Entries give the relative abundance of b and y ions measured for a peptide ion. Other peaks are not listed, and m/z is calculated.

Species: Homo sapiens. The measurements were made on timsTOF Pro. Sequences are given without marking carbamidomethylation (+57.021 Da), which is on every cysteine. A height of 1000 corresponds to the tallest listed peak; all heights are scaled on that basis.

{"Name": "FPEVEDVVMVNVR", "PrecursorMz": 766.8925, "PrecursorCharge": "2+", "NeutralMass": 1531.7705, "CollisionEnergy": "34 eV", "m_z": [245.13,374.17,388.23,473.24,487.30,602.28,618.34,717.31,717.41,816.38,816.48,915.45,931.50,1046.49,1060.55,1159.61,1288.66], "RelativeIntensity": [302,486,492,1000,983,704,625,682,933,335,995,391,497,436,229,637,296], "ion": ["b2","b3","y3","b4","y4","b5","y5","b6","y6","b7","y7","b8","y8","b9","y9","y10","y11"]}

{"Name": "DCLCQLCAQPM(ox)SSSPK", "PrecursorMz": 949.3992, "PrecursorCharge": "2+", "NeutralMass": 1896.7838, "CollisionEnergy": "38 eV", "m_z": [749.35,790.32,877.41,948.45,1021.39,1108.48], "RelativeIntensity": [1000,453,604,415,934,387], "ion": ["y7","b6","y8","y9","b8","y10"]}

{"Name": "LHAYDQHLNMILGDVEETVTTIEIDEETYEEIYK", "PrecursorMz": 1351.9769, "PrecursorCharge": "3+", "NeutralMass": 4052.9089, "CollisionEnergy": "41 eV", "m_z": [681.35,925.45,945.46,978.48,1223.56,1506.75], "RelativeIntensity": [974,667,372,1000,808,641], "ion": ["y5","b16(2+)","y7","b8","b10","b13"]}

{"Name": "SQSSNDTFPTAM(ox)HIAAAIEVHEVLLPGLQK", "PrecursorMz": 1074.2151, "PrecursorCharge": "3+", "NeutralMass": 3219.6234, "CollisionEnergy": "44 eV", "m_z": [542.33,655.41,867.35,867.57,996.61,1177.54,1177.65], "RelativeIntensity": [342,395,395,465,1000,509,763], "ion": ["y5","y6","b8","y8","y9","b22(2+)","y22(2+)"]}

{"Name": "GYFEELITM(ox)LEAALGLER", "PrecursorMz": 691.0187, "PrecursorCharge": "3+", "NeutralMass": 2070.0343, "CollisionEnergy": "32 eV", "m_z": [368.16,417.25,429.74,474.27,497.20,559.80,587.35,610.32,626.25,658.39,723.41,729.43,739.33,787.93,852.41,852.45,858.47,925.98,953.46,971.55,1118.59,1213.58,1219.64,1332.72,1342.62], "RelativeIntensity": [1000,342,480,610,329,221,628,835,329,563,398,589,208,398,281,281,173,489,342,736,147,333,251,48,364], "ion": ["b3","y3","y8(2+)","y4","b4","y10(2+)","y5","y11(2+)","b5","y6","y13(2+)","y7","b6","y14(2+)","b7","y15(2+)","y8","y16(2+)","b8","y9","y10","b10","y11","y12","b11"]}

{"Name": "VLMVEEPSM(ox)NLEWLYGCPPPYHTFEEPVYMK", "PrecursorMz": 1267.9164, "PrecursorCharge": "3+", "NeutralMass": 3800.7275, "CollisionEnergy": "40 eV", "m_z": [344.20,443.27,572.31,701.35,819.39,867.91,947.93,1032.47,1280.60], "RelativeIntensity": [476,463,272,354,531,1000,653,564,877], "ion": ["b3","b4","b5","b6","y13(2+)","y14(2+)","y15(2+)","b9","y10"]}

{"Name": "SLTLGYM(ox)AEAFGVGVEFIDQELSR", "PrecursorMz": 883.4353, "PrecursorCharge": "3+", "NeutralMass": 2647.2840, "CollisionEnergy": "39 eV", "m_z": [632.34,747.36,860.45,982.46,1007.52,1292.65], "RelativeIntensity": [1000,816,609,816,471,632], "ion": ["y5","y6","y7","b9","y8","y11"]}

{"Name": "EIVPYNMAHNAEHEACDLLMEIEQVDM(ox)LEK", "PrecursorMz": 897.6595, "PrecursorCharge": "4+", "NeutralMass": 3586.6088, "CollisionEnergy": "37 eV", "m_z": [243.13,342.20,389.24,439.26,439.72,536.27,560.78,651.30,685.31,716.36,750.37,818.36,878.43,933.90,991.41,1007.47,1047.95,1104.50,1120.56,1170.02,1234.54,1240.58,1335.60], "RelativeIntensity": [751,435,362,243,740,915,785,130,294,587,1000,412,441,249,650,277,480,746,294,316,469,339,548], "ion": ["b2","b3","y3","b4","y7(2+)","y4","y9(2+)","y5","b12(2+)","b6","y6","b14(2+)","y7","b16(2+)","b17(2+)","y8","b18(2+)","b19(2+)","y9","b20(2+)","b21(2+)","b11","y22(2+)"]}